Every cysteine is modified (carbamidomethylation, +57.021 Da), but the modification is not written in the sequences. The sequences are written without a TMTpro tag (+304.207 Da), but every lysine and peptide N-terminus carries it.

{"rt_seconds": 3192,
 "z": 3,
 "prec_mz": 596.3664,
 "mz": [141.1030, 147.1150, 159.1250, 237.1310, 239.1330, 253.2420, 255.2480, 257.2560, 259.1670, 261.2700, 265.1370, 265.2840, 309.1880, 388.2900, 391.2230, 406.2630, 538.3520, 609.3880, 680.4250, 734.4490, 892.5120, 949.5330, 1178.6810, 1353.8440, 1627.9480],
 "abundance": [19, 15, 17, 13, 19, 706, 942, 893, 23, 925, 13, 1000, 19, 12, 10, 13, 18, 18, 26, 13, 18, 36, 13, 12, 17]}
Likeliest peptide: TKGPDAASK
Conf.: probable, 90%
Next best: -
Elemental formula: C60[13C]21H138N14[15N]6O23
Matched intensity: 3%
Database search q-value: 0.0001
Protein: 26S proteasome regulatory subunit 4 (Psmc1, A0A3L7HI87)
Location: 40-48
Taxon: Cricetulus griseus
Stretches of unproven order: P4-D5, S8-K9
Peak labels: 406.2630 [b1]; 538.3520 [y2]; 609.3880 [y3]; 680.4250 [y4]; 892.5120 [y6]; 949.5330 [y7]

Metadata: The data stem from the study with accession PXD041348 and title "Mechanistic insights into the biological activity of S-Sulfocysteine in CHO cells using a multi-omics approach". This one is from Cricetulus griseus. Experimental condition: run type: fraction series; strain: CHO-K1 GS; material: cells; extract: tryptic peptides, high pH reversed-phase fraction; fraction: fraction 3. Digest: trypsin. Recorded on timsTOF Pro.